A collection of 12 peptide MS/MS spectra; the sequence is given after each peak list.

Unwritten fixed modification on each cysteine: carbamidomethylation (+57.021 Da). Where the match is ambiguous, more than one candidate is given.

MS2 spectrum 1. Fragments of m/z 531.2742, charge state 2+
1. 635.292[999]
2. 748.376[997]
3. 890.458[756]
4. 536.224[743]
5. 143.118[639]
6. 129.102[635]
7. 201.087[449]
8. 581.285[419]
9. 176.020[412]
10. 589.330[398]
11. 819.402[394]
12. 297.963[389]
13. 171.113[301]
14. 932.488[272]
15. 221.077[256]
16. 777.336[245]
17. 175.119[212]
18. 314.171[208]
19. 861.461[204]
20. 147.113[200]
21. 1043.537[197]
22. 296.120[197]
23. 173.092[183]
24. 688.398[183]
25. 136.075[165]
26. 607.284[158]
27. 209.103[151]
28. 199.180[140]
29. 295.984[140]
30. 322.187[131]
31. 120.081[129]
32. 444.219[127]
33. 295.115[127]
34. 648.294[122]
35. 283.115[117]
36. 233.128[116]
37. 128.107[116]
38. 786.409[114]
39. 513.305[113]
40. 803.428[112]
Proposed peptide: EAILVNCSR 99%
Marked peaks: y5 (635.292), y6 (748.376), y4 (536.224), b2 (201.087), y8 (932.488), y1 (175.119), b3 (314.171), y7 (861.461), a2 (173.092)

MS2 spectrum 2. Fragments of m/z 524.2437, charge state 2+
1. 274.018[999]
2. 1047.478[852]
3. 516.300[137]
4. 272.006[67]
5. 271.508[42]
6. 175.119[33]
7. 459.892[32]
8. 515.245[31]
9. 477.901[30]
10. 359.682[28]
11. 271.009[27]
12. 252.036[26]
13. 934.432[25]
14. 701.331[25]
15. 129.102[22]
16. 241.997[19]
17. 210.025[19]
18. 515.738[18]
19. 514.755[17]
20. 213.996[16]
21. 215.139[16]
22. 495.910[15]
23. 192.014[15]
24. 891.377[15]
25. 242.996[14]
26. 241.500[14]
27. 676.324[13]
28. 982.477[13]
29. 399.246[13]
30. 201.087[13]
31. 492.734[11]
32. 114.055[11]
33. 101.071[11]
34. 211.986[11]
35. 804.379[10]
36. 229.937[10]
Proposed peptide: [Acetyl]-ASESDQGRR 90%
Marked peaks: precursor (1047.478), y4 (516.300), y1 (175.119), y6 2+ (359.682), y8 (934.432), y6-NH3 (701.331), b2 (201.087), b1 (114.055), imm(Q) (101.071)

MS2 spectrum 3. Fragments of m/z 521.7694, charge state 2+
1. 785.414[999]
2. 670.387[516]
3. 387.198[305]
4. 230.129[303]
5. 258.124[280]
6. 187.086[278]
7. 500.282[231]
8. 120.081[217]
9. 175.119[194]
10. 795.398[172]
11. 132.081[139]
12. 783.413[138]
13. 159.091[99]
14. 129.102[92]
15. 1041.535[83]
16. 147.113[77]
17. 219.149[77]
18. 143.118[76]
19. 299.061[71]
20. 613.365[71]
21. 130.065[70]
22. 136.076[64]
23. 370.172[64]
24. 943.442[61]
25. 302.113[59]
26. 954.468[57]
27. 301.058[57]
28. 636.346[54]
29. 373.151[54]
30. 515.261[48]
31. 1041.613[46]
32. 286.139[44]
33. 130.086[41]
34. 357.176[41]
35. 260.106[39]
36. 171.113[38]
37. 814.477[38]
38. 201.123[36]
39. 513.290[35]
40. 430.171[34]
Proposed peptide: AWDGLIPDR 99%
Marked peaks: y7 (785.414), y6 (670.387), y3 (387.198), a2 (230.129), b2 (258.124), y4 (500.282), y1 (175.119), imm(W) (159.091), GL-CO internal (143.118), y5 (613.365), y3-NH3 (370.172), WD internal (302.113), y8-NH3 (954.468), b3 (373.151), DGL internal (286.139), GL internal (171.113), b4 (430.171)

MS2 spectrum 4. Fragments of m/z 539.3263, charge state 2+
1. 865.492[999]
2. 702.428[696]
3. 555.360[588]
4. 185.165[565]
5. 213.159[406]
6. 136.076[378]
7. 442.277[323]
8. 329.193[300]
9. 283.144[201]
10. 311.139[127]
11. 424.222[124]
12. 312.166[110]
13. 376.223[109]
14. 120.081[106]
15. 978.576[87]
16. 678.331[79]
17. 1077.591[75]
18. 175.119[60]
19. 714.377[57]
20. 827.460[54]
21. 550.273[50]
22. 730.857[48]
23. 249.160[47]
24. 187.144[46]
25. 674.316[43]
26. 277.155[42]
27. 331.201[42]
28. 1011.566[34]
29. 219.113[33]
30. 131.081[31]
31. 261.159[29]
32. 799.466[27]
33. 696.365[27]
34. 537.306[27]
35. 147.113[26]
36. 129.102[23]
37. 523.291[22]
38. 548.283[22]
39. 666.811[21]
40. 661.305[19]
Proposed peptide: VLYFLLPGR 99%
Marked peaks: y7 (865.492), y6 (702.428), y5 (555.360), a2 (185.165), b2 (213.159), imm(Y) (136.076), y4 (442.277), y3 (329.193), YF-CO internal (283.144), YF internal (311.139), LYF internal (424.222), y3-NH3 (312.166), b3 (376.223), imm(F) (120.081), y8 (978.576), y1 (175.119), LY-CO internal (249.160), LY internal (277.155), FL internal (261.159), LYFL internal (537.306), b4 (523.291)

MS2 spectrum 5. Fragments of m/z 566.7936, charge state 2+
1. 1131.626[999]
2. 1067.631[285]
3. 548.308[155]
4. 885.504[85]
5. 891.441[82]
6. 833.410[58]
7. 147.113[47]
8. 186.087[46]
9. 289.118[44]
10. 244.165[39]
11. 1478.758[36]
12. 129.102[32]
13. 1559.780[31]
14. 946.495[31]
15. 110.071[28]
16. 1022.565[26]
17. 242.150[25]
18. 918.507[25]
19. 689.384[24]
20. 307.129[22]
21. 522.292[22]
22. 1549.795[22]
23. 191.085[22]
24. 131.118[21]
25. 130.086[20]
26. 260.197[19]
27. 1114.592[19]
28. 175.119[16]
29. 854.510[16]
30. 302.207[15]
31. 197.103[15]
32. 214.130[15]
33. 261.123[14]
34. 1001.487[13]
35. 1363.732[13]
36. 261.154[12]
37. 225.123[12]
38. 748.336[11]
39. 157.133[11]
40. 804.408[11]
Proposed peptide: LQSSLDEVNK 90%
Marked peaks: y8 (891.441), y1 (147.113), y1-H2O (129.102), b2 (242.150), y1-NH3 (130.086), y9-H2O (1001.487), y2 (261.154), b2-NH3 (225.123), y7 (804.408)

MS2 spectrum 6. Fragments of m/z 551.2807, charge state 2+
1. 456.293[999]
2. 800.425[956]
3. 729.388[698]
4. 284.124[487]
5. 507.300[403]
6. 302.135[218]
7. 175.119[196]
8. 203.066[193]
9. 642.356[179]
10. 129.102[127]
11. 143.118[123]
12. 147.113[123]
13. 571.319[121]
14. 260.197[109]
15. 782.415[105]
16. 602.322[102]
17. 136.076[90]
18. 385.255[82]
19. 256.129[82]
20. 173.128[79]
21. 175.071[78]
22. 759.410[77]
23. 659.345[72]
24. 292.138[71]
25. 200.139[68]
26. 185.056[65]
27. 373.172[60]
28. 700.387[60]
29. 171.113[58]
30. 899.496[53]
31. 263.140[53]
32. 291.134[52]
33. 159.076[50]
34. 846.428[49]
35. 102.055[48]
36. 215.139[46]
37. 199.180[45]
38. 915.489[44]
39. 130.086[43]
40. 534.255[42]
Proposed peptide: DSVASADPALR 99%
Marked peaks: y4 (456.293), y8 (800.425), y7 (729.388), b3-H2O (284.124), b3 (302.135), y1 (175.119), b2 (203.066), y6 (642.356), VA-CO internal (143.118), y5 (571.319), y8-H2O (782.415), a2 (175.071), b2-H2O (185.056), b4 (373.172), VA internal (171.113), y9 (899.496), AS internal (159.076)

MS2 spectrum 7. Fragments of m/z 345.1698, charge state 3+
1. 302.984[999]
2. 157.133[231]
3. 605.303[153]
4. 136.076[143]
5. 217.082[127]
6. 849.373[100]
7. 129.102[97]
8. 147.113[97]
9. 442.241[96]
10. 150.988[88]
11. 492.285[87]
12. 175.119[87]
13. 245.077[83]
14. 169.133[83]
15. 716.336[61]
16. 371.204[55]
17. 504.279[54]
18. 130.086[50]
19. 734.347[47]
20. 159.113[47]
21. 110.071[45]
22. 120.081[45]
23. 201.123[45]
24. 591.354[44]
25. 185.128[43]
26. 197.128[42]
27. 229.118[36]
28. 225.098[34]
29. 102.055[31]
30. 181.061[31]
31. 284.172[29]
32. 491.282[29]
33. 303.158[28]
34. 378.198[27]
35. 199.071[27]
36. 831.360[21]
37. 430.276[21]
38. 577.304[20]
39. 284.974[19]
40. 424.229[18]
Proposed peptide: ALDEYASHK 99%
Marked peaks: a2 (157.133), y5 (605.303), imm(Y) (136.076), y7 (849.373), y1-H2O (129.102), y1 (147.113), y4 (442.241), y6-H2O (716.336), y3 (371.204), y1-NH3 (130.086), y6 (734.347), imm(H) (110.071), b2 (185.128), imm(E) (102.055), y2 (284.172), y5 2+ (303.158), y7-H2O (831.360), y4-H2O (424.229)

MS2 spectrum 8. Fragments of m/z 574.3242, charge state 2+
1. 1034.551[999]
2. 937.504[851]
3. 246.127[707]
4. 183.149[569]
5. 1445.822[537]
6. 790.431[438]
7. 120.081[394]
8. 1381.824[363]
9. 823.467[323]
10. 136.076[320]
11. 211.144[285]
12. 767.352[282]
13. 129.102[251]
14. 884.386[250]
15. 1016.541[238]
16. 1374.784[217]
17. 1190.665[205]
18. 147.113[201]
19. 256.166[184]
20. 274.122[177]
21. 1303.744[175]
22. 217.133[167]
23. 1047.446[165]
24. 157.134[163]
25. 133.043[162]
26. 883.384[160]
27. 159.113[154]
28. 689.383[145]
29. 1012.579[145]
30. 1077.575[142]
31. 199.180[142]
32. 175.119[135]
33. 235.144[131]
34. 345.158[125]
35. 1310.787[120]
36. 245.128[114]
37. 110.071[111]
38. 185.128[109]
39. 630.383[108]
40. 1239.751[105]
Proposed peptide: IPFTSGLGLDK 99%
Marked peaks: y10 (1034.551), y9 (937.504), a2 (183.149), y8 (790.431), imm(F) (120.081), b2 (211.144), y1-H2O (129.102), y10-H2O (1016.541), y1 (147.113), y7 (689.383)

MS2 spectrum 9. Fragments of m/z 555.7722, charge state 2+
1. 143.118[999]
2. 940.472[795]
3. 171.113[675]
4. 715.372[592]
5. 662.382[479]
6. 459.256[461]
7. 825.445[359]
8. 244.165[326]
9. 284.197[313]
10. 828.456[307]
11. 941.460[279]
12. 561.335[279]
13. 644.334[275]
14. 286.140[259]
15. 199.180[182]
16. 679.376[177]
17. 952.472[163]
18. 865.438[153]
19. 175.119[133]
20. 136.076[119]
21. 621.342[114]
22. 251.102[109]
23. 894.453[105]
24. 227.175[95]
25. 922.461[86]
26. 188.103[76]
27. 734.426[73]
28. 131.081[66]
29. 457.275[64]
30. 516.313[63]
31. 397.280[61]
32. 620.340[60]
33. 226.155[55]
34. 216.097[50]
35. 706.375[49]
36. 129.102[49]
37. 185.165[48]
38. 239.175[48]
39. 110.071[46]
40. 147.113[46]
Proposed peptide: ASSGEYEVLR 90%
Marked peaks: y5 (679.376), y8 (952.472), y7 (865.438), y1 (175.119), imm(Y) (136.076), a2 (131.081), y4 (516.313)

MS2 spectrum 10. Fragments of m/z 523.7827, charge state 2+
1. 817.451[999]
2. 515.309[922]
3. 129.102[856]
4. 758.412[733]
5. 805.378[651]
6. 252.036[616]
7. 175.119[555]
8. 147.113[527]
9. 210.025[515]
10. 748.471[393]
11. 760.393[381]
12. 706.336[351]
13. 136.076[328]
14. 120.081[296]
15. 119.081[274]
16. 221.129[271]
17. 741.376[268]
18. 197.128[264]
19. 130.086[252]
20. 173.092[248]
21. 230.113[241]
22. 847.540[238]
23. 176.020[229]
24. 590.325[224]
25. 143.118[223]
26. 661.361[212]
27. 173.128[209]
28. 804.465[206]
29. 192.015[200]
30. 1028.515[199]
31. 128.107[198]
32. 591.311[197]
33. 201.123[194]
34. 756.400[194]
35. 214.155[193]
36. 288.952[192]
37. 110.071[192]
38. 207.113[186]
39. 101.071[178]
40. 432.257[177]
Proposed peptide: TQGTNILSGR 90%
Marked peaks: y8 (817.451), y1 (175.119), b2 (230.113), imm(Q) (101.071), y4 (432.257)

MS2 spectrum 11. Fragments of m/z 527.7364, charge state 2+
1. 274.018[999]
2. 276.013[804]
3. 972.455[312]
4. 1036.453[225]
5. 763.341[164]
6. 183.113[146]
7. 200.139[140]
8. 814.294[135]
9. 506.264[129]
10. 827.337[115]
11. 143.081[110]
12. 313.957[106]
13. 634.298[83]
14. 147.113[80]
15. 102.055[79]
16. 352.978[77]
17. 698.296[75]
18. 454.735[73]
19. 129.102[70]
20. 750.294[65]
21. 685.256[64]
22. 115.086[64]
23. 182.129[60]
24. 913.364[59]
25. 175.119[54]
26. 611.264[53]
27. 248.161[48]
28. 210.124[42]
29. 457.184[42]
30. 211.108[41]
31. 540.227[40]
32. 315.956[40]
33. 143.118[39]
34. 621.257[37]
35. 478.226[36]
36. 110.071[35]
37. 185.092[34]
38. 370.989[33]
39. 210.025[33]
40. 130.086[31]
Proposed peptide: QVESAM[Oxidation]AM[Oxidation]R 90%
Marked peaks: y7-CH4SO (763.341), a2 (200.139), y7 (827.337), y6-CH4SO (634.298), imm(E) (102.055), y6 (698.296), y1 (175.119), y5 (611.264), b2-H2O (210.124), b2-NH3 (211.108), y4 (540.227)

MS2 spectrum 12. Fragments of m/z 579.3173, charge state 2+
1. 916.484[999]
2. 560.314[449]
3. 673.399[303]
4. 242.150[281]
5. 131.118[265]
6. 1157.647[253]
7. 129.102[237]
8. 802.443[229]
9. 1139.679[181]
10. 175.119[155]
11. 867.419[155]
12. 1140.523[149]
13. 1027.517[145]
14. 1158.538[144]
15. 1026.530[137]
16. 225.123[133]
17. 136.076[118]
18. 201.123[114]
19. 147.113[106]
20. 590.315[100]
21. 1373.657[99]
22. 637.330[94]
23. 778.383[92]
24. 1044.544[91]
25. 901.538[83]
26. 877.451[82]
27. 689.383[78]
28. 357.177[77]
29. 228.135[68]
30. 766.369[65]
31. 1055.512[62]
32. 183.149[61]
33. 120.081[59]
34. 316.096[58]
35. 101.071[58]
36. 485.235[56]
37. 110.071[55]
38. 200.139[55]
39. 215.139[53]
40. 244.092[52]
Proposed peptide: LQNEIGNITR 99%
Marked peaks: y8 (916.484), y5 (560.314), y6 (673.399), b2 (242.150), y7 (802.443), y1 (175.119), y9-NH3 (1027.517), y9-H2O (1026.530), b2-NH3 (225.123), b6-H2O (637.330), y9 (1044.544), NEI internal (357.177), NI internal (228.135), imm(Q) (101.071), b4 (485.235), NI-CO internal (200.139), IT internal (215.139), NE internal (244.092)

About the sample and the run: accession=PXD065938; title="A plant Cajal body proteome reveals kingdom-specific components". Material from Nicotiana benthamiana was analysed. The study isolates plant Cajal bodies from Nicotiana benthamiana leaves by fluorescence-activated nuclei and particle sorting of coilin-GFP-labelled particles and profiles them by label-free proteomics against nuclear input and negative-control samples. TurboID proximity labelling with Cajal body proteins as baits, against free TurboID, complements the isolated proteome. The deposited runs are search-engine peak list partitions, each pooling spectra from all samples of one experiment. Proteolysis was carried out with trypsin. Multiply charged fragments may be listed at their singly charged m/z, since the data were charge-deconvoluted.